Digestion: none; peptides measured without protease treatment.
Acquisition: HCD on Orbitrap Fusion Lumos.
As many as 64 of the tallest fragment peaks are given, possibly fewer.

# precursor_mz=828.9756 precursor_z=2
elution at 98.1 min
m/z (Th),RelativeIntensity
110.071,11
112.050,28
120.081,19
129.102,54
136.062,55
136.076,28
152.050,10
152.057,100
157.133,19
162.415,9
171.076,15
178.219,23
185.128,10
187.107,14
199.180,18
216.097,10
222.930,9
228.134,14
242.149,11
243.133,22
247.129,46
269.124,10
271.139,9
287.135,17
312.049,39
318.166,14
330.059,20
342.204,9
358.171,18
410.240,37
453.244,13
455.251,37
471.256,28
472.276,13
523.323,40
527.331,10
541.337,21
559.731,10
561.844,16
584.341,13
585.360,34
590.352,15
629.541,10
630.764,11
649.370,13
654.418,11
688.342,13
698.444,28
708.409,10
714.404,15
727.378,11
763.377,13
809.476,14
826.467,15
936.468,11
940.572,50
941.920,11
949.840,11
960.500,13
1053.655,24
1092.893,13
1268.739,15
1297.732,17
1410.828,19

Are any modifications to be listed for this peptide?
No.

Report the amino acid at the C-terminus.
Aspartate, D.

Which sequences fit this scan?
{"ITKELIEIISGAAALD": 0.99}

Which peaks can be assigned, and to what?
247.13 = y_2, 318.17 = y_3, 472.28 = b_4, 585.36 = b_5, 698.44 = b_6, 940.57 = b_8, 1053.66 = b_9, 527.33 = b_9^2, 1268.74 = b_12, 1410.83 = b_14, 455.25 = b_4-NH3, 809.48 = b_7-H2O, 561.84 = b_10-H2O^2, 590.35 = b_11-H2O^2, 216.10 = int. SGA, 271.14 = int. GAAA, 287.14 = int. SGAA

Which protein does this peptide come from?
ATP synthase F(1) complex subunit gamma, mitochondrial (ATP5F1C, P36542), residues 283 to 298.

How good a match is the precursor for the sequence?
Against the calculated m/z of 828.9746, the error is +1.3 ppm.